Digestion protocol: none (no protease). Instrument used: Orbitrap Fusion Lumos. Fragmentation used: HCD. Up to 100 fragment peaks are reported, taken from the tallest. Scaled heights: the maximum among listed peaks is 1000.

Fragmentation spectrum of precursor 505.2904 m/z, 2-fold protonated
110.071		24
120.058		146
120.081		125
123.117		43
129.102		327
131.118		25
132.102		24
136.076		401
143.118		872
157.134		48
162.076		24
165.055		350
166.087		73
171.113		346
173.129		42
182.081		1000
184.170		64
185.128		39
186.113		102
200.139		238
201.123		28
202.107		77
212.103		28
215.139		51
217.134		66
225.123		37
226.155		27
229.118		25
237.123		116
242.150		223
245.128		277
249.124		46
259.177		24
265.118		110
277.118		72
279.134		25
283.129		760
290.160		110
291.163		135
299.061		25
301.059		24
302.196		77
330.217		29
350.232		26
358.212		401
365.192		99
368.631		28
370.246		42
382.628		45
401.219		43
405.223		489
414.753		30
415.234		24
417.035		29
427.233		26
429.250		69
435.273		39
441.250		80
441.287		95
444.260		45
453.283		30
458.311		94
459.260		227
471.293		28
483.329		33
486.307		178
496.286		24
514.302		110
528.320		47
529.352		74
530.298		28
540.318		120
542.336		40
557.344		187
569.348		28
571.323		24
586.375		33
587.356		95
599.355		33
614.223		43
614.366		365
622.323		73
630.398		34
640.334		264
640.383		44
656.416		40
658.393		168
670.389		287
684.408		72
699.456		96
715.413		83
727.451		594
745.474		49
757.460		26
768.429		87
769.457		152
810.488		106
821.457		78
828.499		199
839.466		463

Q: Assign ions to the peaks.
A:
- y1 +Y, 182.081
- y2 +T, 283.129
- y5 +PFI, 640.334
- y6 +K, 768.429
- y7 +A, 839.466
- b2 +AV, 171.113
- b3 +A, 242.150
- b4 +K, 370.246
- b6 +PF, 614.366
- b7 +I, 727.451
- b8 +T, 828.499
- b8 2+, 414.753
- y2-H2O, 265.118
- y5-H2O, 622.323
- y7-H2O, 821.457
- b8-H2O, 810.488
- a2, 143.118
- a6, 586.375
- a7, 699.456
- parent-H2O 2+, 496.286
- int. AK, 200.139
- int. IT, 215.139
- int. PF-CO, 217.134
- int. KP, 226.155
- int. PF, 245.128
- int. PFI, 358.212
- int. AKPF, 444.260
- int. PFIT, 459.260
- int. KPFI, 486.307
- imm. F, 120.081
- imm. Y, 136.076

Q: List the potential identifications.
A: AVAKPFITY 99%

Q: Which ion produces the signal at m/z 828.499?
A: The ion b8 gives the peak at m/z 828.499; it corresponds to the first 8 residues (AVAKPFIT), charge 1+.

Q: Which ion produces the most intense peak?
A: The identity of the m/z 182.081 peak is y1: the last residue (Y), charge 1+.